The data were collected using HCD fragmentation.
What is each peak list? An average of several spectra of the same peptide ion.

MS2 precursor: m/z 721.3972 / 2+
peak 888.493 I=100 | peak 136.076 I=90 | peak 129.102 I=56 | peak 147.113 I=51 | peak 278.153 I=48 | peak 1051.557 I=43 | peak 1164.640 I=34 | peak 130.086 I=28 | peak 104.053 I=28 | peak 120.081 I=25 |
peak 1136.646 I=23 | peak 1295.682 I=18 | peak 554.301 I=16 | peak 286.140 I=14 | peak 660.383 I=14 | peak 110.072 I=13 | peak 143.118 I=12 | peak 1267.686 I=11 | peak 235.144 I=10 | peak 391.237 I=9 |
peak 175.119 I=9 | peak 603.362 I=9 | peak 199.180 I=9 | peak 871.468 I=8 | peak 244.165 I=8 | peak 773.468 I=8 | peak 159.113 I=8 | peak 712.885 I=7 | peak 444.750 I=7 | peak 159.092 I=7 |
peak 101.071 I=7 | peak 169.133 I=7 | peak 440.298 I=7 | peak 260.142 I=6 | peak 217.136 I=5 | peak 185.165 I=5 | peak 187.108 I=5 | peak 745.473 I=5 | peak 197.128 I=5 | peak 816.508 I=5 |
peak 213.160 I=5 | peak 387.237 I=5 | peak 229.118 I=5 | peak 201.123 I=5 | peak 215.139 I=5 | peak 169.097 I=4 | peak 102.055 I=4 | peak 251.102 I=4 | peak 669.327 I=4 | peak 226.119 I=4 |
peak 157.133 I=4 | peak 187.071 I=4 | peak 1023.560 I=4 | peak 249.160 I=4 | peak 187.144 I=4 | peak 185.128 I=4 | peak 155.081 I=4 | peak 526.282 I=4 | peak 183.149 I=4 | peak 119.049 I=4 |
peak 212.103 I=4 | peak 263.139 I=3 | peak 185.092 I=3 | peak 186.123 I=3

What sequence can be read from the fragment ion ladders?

The neutral mass calculated from the precursor m/z 721.3972 and charge 2+ is 1440.780 Da.

y ladder from the C-terminus, baseline water + proton = 19.018:
y1 147.113: +128.095 = K
y2 278.153: +131.040 = M
y3 391.237: +113.084 = L/I
y4 554.301: +163.064 = Y
y5 669.327: +115.026 = D
Remaining mass between the last y ion and MH+: 772.46 = an open gap

Reading the b ions from the N-terminus, with a proton (1.007) as the start:
b? 440.298: +439.291 = an open gap
b? 603.362: +163.064 = Y
b? 660.383: +57.021 = G
b? 773.468: +113.085 = L/I
b? 888.493: +115.025 = D
b? 1051.557: +163.064 = Y
b? 1164.640: +113.083 = L/I
b? 1295.682: +131.042 = M
The last b ion falls 128.09 short of MH+ minus water, which corresponds to K

Putting the steps together: {439.291}YGLDYLMK. This is not a full sequence. I and L are not distinguished.

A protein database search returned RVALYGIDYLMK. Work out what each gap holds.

RVAL weighs 439.291, for the gap of 439.291.
The peptide's calculated mass is 1440.780 Da.

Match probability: 99%
Fragment matches: 147.113 = y1 | 278.153 = y2 | 391.237 = y3 | 554.301 = y4 | 669.327 = y5 | 440.298 = b4 | 603.362 = b5 | 660.383 = b6 | 773.468 = b7 | 387.237 = b7^2 | 888.493 = b8 | 444.750 = b8^2 | 1051.557 = b9 | 526.282 = b9^2 | 1164.640 = b10 | 1295.682 = b11 | 129.102 = y1-H2O | 130.086 = y1-NH3 | 260.142 = y2-H2O | 1267.686 = y11-H2O | 871.468 = b8-NH3 | 745.473 = a7 | 1023.560 = a9 | 1136.646 = a10 | 712.885 = p-NH3^2 | 157.133 = internal AL-CO | 185.128 = internal AL | 201.123 = internal ID-CO | 229.118 = internal ID | 286.140 = internal GID | 104.053 = M immonium | 136.076 = Y immonium